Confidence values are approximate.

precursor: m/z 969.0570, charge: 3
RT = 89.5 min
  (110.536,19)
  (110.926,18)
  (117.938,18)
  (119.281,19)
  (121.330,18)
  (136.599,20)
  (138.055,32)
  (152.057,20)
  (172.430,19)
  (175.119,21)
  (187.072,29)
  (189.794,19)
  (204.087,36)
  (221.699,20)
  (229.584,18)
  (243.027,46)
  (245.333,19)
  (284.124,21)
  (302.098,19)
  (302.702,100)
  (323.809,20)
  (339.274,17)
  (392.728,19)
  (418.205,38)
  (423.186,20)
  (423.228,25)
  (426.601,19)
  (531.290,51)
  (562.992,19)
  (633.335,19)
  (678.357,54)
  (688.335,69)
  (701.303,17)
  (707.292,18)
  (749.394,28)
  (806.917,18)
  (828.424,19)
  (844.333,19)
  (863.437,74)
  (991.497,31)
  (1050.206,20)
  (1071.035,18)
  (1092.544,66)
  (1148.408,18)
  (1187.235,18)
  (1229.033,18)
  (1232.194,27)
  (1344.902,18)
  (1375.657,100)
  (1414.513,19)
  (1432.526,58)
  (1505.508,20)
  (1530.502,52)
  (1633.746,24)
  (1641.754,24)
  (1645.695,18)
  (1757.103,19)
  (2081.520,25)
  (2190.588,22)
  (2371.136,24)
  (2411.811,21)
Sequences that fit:
1. GEDS(ph)S(ph)EEKHLEEPGETQNAFLNER (99%)
Calculated monoisotopic mass: 2904.1488 Da
From protein: Secretogranin-1 (CHGB, P05060)
Location: 179-202
Precursor neutral mass: 2904.149 Da
Residues the ladder does not order: G1-E2, S4-L10, P13-E15, N22-E23
Explained peaks:
175.119: y1
187.072: b2
284.124: internal-EPG
302.098: b3
418.205: y3
531.290: y4
678.357: y5
688.335: y12++
749.394: y6
863.437: y7
991.497: y8
1092.544: y9
1375.657: y12
1432.526: b12-H3PO4
1530.502: b12
1633.746: y14

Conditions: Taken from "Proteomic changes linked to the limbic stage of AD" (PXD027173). Species of origin: Homo sapiens. Sample conditions: material: brain tissue, CA1 field of hippocampus; clinical group: Alzheimer's disease (Braak stage III-IV); extract: Fe(III)-IMAC phosphopeptide enrichment. The proteins had been digested by trypsin. MS/MS on Q Exactive HF, fragmentation by HCD.